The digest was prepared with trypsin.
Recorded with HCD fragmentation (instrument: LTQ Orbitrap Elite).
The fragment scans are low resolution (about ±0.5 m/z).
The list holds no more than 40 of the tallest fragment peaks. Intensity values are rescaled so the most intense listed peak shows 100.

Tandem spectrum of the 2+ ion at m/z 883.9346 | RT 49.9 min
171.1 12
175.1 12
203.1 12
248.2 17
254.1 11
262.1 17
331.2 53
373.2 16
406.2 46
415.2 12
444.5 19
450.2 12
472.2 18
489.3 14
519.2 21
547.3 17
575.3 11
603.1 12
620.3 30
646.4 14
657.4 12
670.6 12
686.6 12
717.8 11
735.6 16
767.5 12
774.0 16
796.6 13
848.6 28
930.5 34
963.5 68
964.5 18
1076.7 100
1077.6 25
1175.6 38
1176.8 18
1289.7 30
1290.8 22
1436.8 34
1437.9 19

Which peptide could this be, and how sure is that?
MAQFNVIDLDTISGDK - secure, 99%

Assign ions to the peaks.
mz,ion
175.1,a2
203.1,b2
262.1,y2
331.2,b3
406.2,y4
450.2,a4
519.2,y5
575.3,b5-17
620.3,y6
735.6,y7
774.0,y14-18^2
848.6,y8
963.5,y9
964.5,y9 iso1
1076.7,y10
1077.6,y10 iso1
1175.6,y11
1176.8,y11 iso1
1289.7,y12
1290.8,y12 iso1
1436.8,y13
1437.9,y13 iso1

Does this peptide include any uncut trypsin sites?
Zero missed sites.

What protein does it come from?
Transcription elongation factor GreA (greA, Q725M4, Nitratidesulfovibrio vulgaris), residues 68 to 83.

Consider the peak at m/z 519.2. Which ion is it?
m/z 519.2 is labelled y5, which refers to the last 5 residues (ISGDK), charge 1+.

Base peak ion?
m/z 1076.7 corresponds to y10, i.e. the last 10 residues (IDLDTISGDK), charge 1+.